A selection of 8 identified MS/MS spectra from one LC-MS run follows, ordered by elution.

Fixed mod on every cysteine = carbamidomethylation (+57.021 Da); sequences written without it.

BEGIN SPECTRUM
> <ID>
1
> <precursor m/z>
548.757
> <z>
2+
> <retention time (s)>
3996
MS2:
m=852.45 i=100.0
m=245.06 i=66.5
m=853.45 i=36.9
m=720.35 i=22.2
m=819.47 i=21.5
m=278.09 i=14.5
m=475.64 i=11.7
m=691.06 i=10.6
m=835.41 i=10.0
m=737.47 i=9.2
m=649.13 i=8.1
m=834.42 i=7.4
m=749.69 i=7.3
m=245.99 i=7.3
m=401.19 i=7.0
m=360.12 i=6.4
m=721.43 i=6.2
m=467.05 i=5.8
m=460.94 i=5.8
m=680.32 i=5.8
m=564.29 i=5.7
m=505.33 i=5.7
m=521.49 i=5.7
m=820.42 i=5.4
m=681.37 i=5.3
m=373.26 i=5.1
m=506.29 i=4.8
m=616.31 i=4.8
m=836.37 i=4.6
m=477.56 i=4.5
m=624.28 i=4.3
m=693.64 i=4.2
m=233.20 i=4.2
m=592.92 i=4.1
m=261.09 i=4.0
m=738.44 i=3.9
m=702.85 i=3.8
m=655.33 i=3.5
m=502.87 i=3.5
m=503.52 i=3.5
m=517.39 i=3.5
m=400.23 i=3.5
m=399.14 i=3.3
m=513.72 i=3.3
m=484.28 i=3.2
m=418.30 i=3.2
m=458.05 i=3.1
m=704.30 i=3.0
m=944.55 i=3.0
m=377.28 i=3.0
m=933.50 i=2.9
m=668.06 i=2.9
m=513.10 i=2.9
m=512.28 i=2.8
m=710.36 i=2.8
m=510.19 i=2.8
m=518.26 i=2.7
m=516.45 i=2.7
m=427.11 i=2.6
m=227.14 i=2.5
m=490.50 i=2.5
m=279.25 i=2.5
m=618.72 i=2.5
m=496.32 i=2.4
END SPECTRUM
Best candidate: YNVRFGDPE
Confidence in the match: almost certain, 99%
Share of listed intensity explained: 64%
Bonds covered: 7 of 8
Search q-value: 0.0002
Fragment annotation: 245.06: y2 +PE | 564.29: y5 +FGD | 720.35: y6 +R | 819.47: y7 +V | 933.50: y8 +N | 278.09: b2 +YN | 377.28: b3 +V | 680.32: b5 +RF | 737.47: b6 +G | 852.45: b7 +D | 227.14: y2-H2O | 399.14: y4-H2O | 261.09: b2-NH3 | 834.42: b7-H2O | 835.41: b7-NH3 | 505.33: a4 | 721.43: y6 13C | 738.44: b6 13C | 820.42: y7 13C | 836.37: b7-NH3 13C | 853.45: b7 13C

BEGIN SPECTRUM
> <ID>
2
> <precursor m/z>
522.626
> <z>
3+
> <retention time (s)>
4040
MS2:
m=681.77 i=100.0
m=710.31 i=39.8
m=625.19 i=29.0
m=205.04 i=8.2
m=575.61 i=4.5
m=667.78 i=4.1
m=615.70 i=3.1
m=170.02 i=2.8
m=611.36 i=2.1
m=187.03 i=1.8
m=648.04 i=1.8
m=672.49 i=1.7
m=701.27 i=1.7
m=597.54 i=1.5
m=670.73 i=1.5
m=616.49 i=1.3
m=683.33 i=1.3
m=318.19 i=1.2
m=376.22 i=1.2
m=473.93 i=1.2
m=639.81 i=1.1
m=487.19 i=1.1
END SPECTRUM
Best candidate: IIIRATHTQDVLGE
Confidence in the match: highly likely, 90%
Share of listed intensity explained: 86%
Bonds covered: 4 of 13
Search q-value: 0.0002
Fragment annotation: 205.04: y2 +GE | 575.61: b10(2+) | 625.19: b11(2+) +V | 681.77: b12(2+) +L | 710.31: b13(2+) +G

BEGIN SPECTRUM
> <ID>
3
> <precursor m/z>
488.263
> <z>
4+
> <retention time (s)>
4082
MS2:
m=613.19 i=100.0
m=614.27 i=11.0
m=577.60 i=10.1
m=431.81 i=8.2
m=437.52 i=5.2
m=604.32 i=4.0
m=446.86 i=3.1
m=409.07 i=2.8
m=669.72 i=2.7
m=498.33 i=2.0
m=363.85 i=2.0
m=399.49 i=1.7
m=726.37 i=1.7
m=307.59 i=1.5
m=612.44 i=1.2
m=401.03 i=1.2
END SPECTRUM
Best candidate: IKDGKLVIDGNAIDVHNE
Confidence in the match: highly likely, 90%
Share of listed intensity explained: 76%
Bonds covered: 4 of 17
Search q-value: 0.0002
Fragment annotation: 498.33: y4 | 577.60: b11(2+) | 409.07: b12(3+) +A | 669.72: b13(2+) +I | 446.86: b13(3+) | 613.19: y5 or b12(2+)

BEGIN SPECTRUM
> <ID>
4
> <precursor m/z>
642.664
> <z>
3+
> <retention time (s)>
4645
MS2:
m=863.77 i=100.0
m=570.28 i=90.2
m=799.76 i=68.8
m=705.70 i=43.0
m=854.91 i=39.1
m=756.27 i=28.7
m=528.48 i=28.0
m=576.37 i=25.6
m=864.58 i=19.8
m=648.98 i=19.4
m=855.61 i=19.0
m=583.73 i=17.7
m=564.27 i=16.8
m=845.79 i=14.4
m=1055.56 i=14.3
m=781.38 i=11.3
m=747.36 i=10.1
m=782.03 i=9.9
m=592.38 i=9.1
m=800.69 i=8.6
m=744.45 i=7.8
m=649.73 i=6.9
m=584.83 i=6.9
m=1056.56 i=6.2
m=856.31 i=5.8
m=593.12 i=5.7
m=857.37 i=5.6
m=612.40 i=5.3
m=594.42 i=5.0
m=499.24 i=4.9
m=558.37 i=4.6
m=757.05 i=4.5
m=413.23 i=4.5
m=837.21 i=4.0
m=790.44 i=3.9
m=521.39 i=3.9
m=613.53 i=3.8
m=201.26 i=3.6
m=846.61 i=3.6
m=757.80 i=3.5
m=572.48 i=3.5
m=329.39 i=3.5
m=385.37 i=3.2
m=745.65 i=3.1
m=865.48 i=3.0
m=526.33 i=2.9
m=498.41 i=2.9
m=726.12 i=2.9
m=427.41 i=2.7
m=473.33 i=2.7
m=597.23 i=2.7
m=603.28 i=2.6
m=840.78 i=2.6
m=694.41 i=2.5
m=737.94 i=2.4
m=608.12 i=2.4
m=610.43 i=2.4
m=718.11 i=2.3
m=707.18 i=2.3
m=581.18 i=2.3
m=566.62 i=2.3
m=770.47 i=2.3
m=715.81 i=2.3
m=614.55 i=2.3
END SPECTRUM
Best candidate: TVQSTIIQPTIDGMRHE
Confidence in the match: almost certain, 99%
Share of listed intensity explained: 53%
Bonds covered: 7 of 16
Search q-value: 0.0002
Fragment annotation: 744.45: y6 | 1055.56: y9 +PTI | 528.48: y9(2+) | 648.98: y11(2+) +IQ | 705.70: y12(2+) +I | 756.27: y13(2+) +T | 799.76: y14(2+) +S | 863.77: y15(2+) +Q | 576.37: y15(3+) | 201.26: b2 +TV | 499.24: b5-H2O | 747.36: y13-NH3(2+) or y13-H2O(2+) | 854.91: y15-H2O(2+) or y15-NH3(2+) | 745.65: y6 13C | 1056.56: y9 13C

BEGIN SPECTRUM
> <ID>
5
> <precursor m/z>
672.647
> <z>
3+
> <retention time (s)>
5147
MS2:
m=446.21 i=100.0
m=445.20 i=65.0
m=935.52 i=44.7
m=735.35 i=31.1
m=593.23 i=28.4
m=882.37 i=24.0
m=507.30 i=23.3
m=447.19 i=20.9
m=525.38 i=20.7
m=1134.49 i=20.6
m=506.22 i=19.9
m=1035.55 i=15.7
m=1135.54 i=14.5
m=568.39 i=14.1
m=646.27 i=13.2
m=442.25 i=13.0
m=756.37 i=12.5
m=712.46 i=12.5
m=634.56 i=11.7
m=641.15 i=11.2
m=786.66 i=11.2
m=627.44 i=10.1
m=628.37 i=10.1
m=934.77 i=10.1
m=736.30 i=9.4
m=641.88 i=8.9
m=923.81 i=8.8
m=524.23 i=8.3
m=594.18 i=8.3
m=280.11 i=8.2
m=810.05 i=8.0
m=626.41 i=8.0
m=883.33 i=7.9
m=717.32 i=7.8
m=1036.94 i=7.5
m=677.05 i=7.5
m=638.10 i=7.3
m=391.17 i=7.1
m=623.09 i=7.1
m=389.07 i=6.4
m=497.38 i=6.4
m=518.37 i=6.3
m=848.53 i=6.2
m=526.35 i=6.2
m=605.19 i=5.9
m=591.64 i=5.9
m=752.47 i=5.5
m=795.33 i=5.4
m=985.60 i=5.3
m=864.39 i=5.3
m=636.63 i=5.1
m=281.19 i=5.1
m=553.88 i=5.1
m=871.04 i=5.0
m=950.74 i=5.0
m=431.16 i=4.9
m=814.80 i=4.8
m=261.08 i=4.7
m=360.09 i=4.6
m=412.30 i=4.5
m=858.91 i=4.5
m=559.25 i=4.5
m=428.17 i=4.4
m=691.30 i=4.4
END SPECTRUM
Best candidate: VAEVMKDDFVFAASDDKE
Confidence in the match: almost certain, 99%
Share of listed intensity explained: 41%
Bonds covered: 12 of 17
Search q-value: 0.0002
Fragment annotation: 391.17: y3 +DKE | 506.22: y4 +D | 593.23: y5 +S | 735.35: y7 +AA | 882.37: y8 +F | 858.91: y15(2+) | 923.81: y16(2+) +E | 445.20: b8(2+) | 1035.55: b9 +F | 518.37: b9(2+) | 1134.49: b10 +V | 677.05: b12(2+) +FA | 712.46: b13(2+) +A | 871.04: b16(2+) +SDD | 934.77: b17(2+) +K | 646.27: y6-H2O | 717.32: y7-H2O | 864.39: y8-H2O | 594.18: y5 13C | 736.30: y7 13C | 883.33: y8 13C | 1135.54: b10 13C

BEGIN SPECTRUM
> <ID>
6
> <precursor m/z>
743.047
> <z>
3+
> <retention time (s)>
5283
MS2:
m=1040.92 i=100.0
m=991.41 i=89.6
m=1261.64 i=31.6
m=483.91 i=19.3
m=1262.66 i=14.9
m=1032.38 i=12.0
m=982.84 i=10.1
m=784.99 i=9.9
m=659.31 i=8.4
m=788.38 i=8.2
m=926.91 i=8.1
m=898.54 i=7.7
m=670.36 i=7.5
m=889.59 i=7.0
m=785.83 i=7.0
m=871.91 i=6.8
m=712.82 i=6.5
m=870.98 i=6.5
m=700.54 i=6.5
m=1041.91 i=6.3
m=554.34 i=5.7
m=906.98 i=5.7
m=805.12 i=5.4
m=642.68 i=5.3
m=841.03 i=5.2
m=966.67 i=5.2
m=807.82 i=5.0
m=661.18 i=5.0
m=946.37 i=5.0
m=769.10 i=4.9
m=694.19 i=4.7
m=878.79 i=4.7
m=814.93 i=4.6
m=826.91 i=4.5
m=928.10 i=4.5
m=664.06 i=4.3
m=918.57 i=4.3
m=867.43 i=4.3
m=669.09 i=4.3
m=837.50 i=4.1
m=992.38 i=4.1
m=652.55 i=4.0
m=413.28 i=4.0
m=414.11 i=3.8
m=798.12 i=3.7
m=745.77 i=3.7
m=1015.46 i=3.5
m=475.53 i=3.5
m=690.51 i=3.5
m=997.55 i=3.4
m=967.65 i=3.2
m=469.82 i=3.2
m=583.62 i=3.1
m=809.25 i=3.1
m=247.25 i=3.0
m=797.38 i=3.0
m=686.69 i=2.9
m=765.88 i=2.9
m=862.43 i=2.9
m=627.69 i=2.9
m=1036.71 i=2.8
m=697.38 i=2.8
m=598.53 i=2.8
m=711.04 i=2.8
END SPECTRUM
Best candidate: AQKLIAQNVPQFTEPEGEVE
Confidence in the match: almost certain, 99%
Share of listed intensity explained: 60%
Bonds covered: 7 of 19
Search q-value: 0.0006
Fragment annotation: 247.25: y2 +VE | 659.31: y6 | 788.38: y7 +E | 1261.64: y11 | 554.34: b5 | 966.67: b9 | 483.91: b9(2+) | 784.99: b14(2+) | 926.91: b17(2+) +PEG | 991.41: b18(2+) +E | 1040.92: b19(2+) +V | 982.84: b18-NH3(2+) | 1032.38: b19-NH3(2+) | 967.65: b9 13C | 1262.66: y11 13C

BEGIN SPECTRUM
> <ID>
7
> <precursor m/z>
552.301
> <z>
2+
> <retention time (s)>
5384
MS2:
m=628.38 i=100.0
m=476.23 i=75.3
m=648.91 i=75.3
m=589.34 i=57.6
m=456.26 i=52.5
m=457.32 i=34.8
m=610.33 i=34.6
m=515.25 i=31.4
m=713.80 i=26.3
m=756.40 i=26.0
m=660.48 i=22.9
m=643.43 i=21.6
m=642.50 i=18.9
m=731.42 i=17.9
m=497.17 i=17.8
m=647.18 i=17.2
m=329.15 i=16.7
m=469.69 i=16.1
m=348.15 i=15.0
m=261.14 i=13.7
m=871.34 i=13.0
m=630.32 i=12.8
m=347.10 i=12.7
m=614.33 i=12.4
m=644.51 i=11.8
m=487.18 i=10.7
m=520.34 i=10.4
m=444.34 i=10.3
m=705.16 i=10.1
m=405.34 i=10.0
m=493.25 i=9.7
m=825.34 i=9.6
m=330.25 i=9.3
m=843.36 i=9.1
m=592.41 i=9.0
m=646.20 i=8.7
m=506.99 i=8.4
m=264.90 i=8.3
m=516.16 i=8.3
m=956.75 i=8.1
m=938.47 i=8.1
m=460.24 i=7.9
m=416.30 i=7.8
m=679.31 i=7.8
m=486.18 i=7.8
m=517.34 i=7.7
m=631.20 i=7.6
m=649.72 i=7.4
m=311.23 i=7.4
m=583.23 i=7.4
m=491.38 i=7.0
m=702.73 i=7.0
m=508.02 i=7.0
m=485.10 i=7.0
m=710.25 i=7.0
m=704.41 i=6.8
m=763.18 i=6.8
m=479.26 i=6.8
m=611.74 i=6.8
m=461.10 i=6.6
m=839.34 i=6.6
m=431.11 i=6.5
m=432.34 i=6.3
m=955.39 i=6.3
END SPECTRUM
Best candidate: TTAVAAIGASIE
Confidence in the match: almost certain, 99%
Share of listed intensity explained: 43%
Bonds covered: 6 of 11
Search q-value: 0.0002
Fragment annotation: 261.14: y2 +IE | 348.15: y3 +S | 476.23: y5 +GA | 589.34: y6 +I | 660.48: y7 +A | 731.42: y8 +A | 444.34: b5 | 515.25: b6 +A | 628.38: b7 +I | 756.40: b9 +GA | 843.36: b10 +S | 497.17: b6-H2O | 610.33: b7-H2O | 938.47: b11-H2O | 416.30: a5 | 516.16: b6 13C

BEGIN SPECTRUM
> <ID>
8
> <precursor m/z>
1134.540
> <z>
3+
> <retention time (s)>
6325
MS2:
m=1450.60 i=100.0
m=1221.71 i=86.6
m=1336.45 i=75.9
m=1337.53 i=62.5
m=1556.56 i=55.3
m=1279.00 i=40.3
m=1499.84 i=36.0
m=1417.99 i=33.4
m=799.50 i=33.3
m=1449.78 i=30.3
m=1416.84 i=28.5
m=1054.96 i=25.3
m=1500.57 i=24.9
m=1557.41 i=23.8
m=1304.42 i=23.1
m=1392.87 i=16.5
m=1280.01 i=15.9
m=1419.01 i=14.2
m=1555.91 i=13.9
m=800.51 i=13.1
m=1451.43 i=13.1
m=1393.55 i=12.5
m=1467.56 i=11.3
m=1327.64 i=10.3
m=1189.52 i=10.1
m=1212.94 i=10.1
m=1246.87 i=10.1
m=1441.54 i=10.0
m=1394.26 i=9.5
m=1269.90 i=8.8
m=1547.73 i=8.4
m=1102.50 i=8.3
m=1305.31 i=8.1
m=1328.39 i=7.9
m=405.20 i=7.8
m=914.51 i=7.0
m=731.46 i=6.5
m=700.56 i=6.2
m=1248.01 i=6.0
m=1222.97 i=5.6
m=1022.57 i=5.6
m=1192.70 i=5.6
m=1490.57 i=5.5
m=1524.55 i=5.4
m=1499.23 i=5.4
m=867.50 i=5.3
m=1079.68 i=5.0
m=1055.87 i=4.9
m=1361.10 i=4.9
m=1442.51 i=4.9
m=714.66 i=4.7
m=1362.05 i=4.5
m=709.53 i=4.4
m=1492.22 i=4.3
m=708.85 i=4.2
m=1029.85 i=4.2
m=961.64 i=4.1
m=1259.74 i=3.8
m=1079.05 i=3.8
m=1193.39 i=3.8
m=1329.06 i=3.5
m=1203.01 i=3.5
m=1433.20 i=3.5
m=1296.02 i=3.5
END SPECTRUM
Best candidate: YQLVNIDDGYLNLM(ox)TTDGTTKDDVRLPEGE
Confidence in the match: almost certain, 99%
Share of listed intensity explained: 33%
Bonds covered: 14 of 29
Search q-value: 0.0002
Fragment annotation: 700.56: y6 | 799.50: y7 +V | 914.51: y8 +D | 1416.84: y13 | 708.85: y13(2+) | 867.50: y16(2+) +TTD | 1054.96: y19(2+) +NLM(ox) | 1192.70: y21(2+) +YL | 1279.00: y23(2+) +DG | 1336.45: y24(2+) +D | 1392.87: y25(2+) +I | 1449.78: y26(2+) +N | 1499.23: y27(2+) +V | 1555.91: y28(2+) +L | 405.20: b3 +YQL | 731.46: b6 +VNI | 961.64: b8 +DD | 1102.50: y20-NH3(2+) or y20-H2O(2+) | 1269.90: y23-H2O(2+) or y23-NH3(2+) | 800.51: y7 13C

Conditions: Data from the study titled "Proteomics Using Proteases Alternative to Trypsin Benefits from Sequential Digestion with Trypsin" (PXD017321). Sample origin: Schizosaccharomyces pombe OY26. Experimental condition: strain: oy26; material: whole cell lysate; extract: in-gel digest with GluC. Cleaved with Glu-C. MS2 spectra: CID, acquired on LTQ Orbitrap Elite. Fragment tolerance: 0.5 m/z.